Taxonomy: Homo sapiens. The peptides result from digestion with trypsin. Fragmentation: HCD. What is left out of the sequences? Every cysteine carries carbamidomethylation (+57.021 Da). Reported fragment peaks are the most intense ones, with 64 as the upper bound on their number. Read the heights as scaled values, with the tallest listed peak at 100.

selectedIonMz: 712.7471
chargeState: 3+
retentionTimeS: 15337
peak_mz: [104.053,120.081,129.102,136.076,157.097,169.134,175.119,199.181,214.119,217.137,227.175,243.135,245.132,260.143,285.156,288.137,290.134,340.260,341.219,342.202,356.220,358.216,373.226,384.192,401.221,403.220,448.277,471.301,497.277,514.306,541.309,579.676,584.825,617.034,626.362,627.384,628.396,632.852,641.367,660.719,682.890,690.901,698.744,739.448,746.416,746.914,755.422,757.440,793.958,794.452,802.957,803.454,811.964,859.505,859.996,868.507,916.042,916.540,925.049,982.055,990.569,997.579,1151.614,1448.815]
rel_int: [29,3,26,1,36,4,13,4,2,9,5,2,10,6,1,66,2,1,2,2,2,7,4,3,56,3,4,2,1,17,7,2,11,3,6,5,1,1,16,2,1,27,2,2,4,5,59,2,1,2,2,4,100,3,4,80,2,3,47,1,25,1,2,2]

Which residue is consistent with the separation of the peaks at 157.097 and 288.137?
The match is methionine (M): gap 131.040, residue mass 131.040.

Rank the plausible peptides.
(+43.01)-LMLLLEVISGERLPKPER (prob. 0.99)

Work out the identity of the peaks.
175.119: y1; 626.362: y5; 739.448: y6; 448.277: y7^2; 541.309: y9^2; 584.825: y10^2; 641.367: y11^2; 690.901: y12^2; 755.422: y13^2; 811.964: y14^2; 925.049: y16^2; 617.034: y16^3; 990.569: y17^2; 660.719: y17^3; 157.097: b1; 288.137: b2; 401.221: b3; 514.306: b4; 627.384: b5; 868.507: b15^2; 384.192: y3-NH3; 1151.614: y10-NH3; 632.852: y11-NH3^2; 746.416: y13-H2O^2; 746.914: y13-NH3^2; 802.957: y14-H2O^2; 803.454: y14-NH3^2; 916.042: y16-H2O^2; 916.540: y16-NH3^2; 982.055: y17-NH3^2; 859.505: b15-H2O^2; 859.996: b15-NH3^2; 129.102: a1; 260.143: a2; 373.226: a3; 199.181: internal-LL-CO; 217.137: internal-ML-CO; 227.175: internal-LL; 243.135: internal-LE; 245.132: internal-ML; 340.260: internal-LLL; 342.202: internal-LEV; 356.220: internal-LLE; 358.216: internal-MLL; 471.301: internal-MLLL; 104.053: immonium M